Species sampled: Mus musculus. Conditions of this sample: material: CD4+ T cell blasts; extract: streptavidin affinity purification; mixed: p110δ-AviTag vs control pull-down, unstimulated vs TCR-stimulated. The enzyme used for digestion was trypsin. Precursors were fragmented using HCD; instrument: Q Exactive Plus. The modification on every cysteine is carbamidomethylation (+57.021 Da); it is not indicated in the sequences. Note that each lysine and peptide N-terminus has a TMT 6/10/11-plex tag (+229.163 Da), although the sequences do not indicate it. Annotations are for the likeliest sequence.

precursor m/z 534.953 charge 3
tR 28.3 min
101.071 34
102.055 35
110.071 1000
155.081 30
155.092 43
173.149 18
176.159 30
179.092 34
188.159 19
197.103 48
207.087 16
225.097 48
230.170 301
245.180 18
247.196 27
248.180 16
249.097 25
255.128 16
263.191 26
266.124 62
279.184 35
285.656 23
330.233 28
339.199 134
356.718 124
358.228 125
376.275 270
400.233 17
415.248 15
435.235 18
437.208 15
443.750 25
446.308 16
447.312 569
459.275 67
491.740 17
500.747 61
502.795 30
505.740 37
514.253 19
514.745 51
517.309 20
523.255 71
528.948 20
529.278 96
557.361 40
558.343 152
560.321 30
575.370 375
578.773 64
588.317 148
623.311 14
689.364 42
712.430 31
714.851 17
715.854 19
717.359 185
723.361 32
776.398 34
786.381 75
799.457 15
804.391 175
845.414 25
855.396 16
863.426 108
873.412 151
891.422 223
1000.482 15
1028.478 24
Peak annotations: 376.275 = y1, 447.312 = y2, 575.370 = y3, 712.430 = y4, 356.718 = y4 2+, 799.457 = y5, 400.233 = y5 2+, 443.750 = y6 2+, 623.311 = y9 2+, 358.228 = b1, 459.275 = b2, 588.317 = b3, 717.359 = b4, 804.391 = b5, 891.422 = b6, 1028.478 = b7, 514.745 = b7 2+, 578.773 = b8 2+, 557.361 = y3-H2O, 558.343 = y3-NH3, 435.235 = y6-NH3 2+, 786.381 = b5-H2O, 873.412 = b6-H2O, 505.740 = b7-H2O 2+, 330.233 = a1, 560.321 = a3, 689.364 = a4, 776.398 = a5, 863.426 = a6, 1000.482 = a7, 528.948 = precursor-H2O 3+, 529.278 = precursor-NH3 3+, 197.103 = internal SH-CO, 207.087 = internal SH-H2O, 225.097 = internal SH, 266.124 = internal HQ, 101.071 = immonium Q, 102.055 = immonium E, 110.071 = immonium H, 230.170 = whole tag
Proposed sequence: QTEESSHQAK
Estimated confidence: 0.99
Calculated mass: 1601.8415 Da
Matched intensity: 85%
Backbone bonds with an ion: 9 of 9
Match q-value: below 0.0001
Source protein: Lymphocyte-specific protein 1 (Lsp1, P19973)
Position in protein: 121-130
Measured neutral mass: 1601.837 Da